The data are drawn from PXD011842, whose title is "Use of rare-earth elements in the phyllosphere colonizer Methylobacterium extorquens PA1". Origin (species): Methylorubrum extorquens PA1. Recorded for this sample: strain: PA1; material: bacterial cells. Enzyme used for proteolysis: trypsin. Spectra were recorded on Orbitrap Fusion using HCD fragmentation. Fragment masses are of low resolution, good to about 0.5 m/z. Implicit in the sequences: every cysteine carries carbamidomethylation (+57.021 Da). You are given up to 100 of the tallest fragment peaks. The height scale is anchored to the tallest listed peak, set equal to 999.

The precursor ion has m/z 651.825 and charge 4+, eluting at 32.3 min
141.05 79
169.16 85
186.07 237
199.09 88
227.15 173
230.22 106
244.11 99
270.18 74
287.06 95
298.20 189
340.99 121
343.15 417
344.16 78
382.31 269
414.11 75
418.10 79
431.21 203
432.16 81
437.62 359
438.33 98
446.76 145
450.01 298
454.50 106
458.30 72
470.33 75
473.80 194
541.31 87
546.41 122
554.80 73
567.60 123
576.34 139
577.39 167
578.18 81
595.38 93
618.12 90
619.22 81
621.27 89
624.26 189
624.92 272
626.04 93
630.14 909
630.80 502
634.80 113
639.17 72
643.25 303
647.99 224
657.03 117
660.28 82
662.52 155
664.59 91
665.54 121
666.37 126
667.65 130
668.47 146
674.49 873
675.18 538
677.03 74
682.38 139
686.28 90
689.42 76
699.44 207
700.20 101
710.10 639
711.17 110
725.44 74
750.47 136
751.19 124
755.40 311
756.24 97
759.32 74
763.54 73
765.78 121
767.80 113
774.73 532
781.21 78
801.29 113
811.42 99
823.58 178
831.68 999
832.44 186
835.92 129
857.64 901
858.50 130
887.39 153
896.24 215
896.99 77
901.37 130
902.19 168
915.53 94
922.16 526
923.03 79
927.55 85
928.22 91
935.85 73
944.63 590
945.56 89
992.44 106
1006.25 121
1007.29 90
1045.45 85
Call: ANTQTSNPENEAPVHVQKLDAQGR
Match confidence: secure
Modifications: none; Calculated monoisotopic mass: 2603.2688 Da; Intensity explained: 32%; Bonds covered: 11 of 23; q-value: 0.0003; Taxon: Methylorubrum extorquens
Ions assigned:
b2+: 186.07
b3-NH3+: 270.18
b3+: 287.06
y4-NH3+: 414.11
y4+: 431.21
y4+ isotope: 432.16
y8++: 458.30
y5+: 546.41
y15+++: 554.80
y17+++: 630.14
y12++: 674.49
a7+: 689.42
y13++: 710.10
y14++: 774.73
y15++: 831.68
y16++: 896.24
y8+: 915.53
y17++: 944.63